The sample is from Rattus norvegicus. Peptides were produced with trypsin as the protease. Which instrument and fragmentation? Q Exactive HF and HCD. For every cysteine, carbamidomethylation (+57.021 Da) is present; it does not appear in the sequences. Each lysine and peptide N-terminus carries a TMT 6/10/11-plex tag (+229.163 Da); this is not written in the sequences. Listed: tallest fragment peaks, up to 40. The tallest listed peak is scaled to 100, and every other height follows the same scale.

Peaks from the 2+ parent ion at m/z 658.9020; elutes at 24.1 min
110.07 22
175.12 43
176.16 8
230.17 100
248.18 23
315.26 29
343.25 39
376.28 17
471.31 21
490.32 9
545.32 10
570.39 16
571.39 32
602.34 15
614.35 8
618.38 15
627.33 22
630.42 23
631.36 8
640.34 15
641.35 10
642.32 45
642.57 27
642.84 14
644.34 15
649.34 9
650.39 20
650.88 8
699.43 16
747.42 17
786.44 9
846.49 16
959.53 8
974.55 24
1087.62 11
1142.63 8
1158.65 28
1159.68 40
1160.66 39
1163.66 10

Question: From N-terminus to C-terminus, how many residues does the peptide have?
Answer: Length: 7 residues.

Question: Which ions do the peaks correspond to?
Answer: 230.17 tag ion, 315.26 a1, 343.25 b1, 376.28 y1, 471.31 b2, 490.32 y2, 570.39 b3, 618.38 y3, 650.39 parent-17^2+, 699.43 b4, 747.42 y4, 846.49 y5, 974.55 y6

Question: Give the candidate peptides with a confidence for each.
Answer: IQVEQNK
Match confidence: high

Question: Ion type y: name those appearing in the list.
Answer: y1, y2, y3, y4, y5 and y6.

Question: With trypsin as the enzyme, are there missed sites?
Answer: No.

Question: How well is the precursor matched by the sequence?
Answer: The m/z should be 658.9005 in theory, so the error is +2.2 ppm.

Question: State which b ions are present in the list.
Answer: b1, b2, b3 and b4.